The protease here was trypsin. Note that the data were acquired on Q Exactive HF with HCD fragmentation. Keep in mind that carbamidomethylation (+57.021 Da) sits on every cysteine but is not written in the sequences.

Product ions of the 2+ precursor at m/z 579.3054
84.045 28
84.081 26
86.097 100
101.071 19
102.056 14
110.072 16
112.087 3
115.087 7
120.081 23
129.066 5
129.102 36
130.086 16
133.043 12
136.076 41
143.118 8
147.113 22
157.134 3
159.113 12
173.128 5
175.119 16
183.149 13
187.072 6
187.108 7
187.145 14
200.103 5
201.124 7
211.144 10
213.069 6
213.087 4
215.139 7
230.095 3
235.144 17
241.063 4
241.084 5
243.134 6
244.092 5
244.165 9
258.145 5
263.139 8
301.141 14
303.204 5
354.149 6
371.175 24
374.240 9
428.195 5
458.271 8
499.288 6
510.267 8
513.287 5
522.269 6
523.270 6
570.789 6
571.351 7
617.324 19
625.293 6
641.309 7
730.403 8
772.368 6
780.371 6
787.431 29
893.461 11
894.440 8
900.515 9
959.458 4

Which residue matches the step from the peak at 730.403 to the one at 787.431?
The separation is 57.028, consistent with glycine (G) at residue mass 57.021.

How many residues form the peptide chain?
12 residues long.

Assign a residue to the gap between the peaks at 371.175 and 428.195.
The gap comes to 57.020. The residue that fits is glycine (G), residue mass 57.021.

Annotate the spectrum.
84.05 E-H2O immonium
84.08 K-NH3 immonium
86.10 L/I immonium
102.06 E immonium
129.10 y(1)-H2O
130.09 y(1)-NH3
133.04 a(1)
147.11 y(1)
230.10 a(2)
244.09 GGE internal
303.20 y(3)
371.18 b(3)
374.24 y(4)
428.20 b(4)
499.29 y(11)++
523.27 b(5)-H2O
570.79 precursor-NH3++
617.32 y(7)
730.40 y(8)
787.43 y(9)
900.52 y(10)

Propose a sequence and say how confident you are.
CPLGIGGEAGVK
ID confidence: 99%
Lower-ranked matches: nothing close

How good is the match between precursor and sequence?
Calculated m/z: 579.3028; error: +4.5 ppm.

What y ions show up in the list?
y1, y3, y4, y7, y8, y9, y10 and y11.